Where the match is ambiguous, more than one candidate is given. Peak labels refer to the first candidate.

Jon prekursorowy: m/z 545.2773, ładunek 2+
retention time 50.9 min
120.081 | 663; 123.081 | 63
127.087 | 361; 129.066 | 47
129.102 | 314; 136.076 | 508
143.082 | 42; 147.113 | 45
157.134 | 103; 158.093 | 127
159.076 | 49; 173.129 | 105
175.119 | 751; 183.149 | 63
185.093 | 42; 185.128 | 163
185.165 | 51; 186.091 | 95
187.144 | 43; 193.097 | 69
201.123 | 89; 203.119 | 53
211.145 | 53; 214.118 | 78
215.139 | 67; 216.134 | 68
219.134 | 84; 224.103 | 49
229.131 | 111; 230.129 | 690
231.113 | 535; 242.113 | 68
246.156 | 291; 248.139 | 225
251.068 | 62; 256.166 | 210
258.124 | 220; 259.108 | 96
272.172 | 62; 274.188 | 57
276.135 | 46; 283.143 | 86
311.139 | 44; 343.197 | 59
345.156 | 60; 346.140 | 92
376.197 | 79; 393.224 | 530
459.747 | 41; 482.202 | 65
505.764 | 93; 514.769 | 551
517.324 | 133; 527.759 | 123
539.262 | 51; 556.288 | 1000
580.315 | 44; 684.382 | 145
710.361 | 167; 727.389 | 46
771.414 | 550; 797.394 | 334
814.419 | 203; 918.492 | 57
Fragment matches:
- 120.081: Imm-F
- 136.076: Imm-Y
- 158.093: y1-NH3
- 175.119: y1
- 229.131: y2-NH3
- 246.156: y2
- 248.139: a2
- 258.124: b2-H2O
- 259.108: b2-NH3
- 276.135: b2
- 283.143: internal YF-CO
- 311.139: internal YF
- 345.156: b3-H2O
- 346.140: b3-NH3
- 376.197: y3-NH3
- 393.224: y3
- 539.262: y4-NH3
- 556.288: y4
- 710.361: y5-NH3
- 727.389: y5
- 797.394: y6-NH3
- 814.419: y6
Peptide: QFSK(carb)YFAR
Confidence: probable, 90%
Elemental formula: C51H72N14O13
Theoretical neutral mass: 1088.5403 Da
Explained intensity: 50%
Backbone bonds with an ion: 6 of 7
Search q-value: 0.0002

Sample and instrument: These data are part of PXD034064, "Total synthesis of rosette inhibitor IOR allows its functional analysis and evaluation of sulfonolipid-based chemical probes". The protein sample was treated with trypsin for digestion.